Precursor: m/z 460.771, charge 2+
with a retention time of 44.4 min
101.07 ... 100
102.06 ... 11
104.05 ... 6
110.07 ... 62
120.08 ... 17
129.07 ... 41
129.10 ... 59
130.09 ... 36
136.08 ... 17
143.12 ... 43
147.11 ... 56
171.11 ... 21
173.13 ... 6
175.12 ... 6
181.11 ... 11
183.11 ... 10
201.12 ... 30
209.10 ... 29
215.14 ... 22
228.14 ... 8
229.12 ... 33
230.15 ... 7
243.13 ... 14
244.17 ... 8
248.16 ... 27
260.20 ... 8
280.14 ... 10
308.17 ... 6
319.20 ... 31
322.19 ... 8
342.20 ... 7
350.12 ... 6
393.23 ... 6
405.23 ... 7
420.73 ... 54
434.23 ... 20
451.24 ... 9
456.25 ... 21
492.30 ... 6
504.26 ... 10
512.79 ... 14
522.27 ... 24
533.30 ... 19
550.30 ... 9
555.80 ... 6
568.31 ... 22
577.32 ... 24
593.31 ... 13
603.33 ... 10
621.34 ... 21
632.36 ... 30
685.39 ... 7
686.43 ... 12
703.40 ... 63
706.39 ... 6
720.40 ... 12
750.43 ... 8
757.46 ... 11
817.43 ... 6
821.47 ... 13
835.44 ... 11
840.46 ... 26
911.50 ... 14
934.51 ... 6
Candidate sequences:
#1 VAMM[Oxidation]LVLK (0.55)
#2 VAM[Oxidation]MLVLK (0.35)
The doubt is over which residue is modified.
Protein match: Probable alcohol acetyltransferase (IMO32, P53219)
Neutral mass: 919.527 Da
Interpreted peaks (best match): 104.05 = immonium M | 129.10 = y1-H2O | 130.09 = y1-NH3 | 143.12 = a2 | 147.11 = y1 | 171.11 = b2 | 260.20 = y2 | 686.43 = y6-CH4SO | 750.43 = y6 | 757.46 = y7-CH4SO | 821.47 = y7
Likely interfering peptide: GAVELAHAVVDATK, charge 3, m/z 460.92; its peaks: 129.07 = b2 | 228.14 = b3 | 248.16 = y2 | 319.20 = y3 | 434.23 = y4 | 533.30 = y5 | 632.36 = y6 | 703.40 = y7 | 840.46 = y8 | 911.50 = y9

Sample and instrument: Organism: Saccharomyces cerevisiae. The sample: material: mitochondria; genotype: fmp40 deletion; method: Orbitrap Exploris 480, DDA positive mode. Enzyme used for proteolysis: trypsin. For these spectra the fragmentation method was HCD.